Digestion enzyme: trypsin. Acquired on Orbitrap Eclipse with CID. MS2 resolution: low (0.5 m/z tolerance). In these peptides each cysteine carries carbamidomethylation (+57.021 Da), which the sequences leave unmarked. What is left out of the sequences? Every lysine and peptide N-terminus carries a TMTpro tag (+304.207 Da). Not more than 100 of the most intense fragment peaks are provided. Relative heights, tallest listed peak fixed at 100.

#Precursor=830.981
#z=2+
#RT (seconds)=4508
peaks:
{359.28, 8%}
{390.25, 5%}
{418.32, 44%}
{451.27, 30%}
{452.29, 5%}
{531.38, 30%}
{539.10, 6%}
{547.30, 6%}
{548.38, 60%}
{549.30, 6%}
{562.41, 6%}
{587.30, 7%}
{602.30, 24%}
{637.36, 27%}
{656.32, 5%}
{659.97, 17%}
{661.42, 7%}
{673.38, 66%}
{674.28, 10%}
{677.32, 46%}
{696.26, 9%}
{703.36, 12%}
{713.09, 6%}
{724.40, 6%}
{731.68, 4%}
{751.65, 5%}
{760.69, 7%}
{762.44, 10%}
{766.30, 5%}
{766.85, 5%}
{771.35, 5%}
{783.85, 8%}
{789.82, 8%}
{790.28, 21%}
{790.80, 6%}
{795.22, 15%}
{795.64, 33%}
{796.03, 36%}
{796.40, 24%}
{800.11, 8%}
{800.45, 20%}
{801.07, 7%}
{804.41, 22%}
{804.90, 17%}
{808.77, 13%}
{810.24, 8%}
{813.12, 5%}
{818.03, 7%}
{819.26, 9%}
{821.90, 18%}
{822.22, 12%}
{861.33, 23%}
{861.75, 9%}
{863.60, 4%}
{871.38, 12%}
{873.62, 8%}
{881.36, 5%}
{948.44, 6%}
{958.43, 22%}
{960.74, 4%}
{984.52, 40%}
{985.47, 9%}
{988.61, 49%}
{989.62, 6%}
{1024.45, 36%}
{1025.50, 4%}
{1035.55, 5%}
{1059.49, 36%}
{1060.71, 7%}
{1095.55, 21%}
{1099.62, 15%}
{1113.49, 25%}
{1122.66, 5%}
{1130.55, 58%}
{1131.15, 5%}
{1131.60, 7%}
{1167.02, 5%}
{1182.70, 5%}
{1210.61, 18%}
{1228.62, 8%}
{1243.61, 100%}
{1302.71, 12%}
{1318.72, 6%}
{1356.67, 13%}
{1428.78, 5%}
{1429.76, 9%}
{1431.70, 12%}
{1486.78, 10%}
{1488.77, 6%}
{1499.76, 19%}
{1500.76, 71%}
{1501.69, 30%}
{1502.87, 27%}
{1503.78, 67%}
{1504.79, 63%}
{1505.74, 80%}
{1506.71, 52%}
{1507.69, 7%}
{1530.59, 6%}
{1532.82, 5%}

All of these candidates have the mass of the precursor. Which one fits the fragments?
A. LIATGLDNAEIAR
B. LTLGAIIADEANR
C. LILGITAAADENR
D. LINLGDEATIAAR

A.

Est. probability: 0.99
Interpreted peaks:
y3: 359.28
a1: 390.25
b1: 418.32
y8++: 451.27
b2: 531.38
b3: 602.30
y6-NH3: 656.32
y6: 673.38
y6 isotope: 674.28
b4: 703.36
y7-NH3: 771.35
precursor-H2O++: 821.90
b6: 873.62
y9: 958.43
b7: 988.61
b7 isotope: 989.62
y10: 1059.49
y11-NH3: 1113.49
y11: 1130.55
y12: 1243.61
b10: 1302.71
b12: 1486.78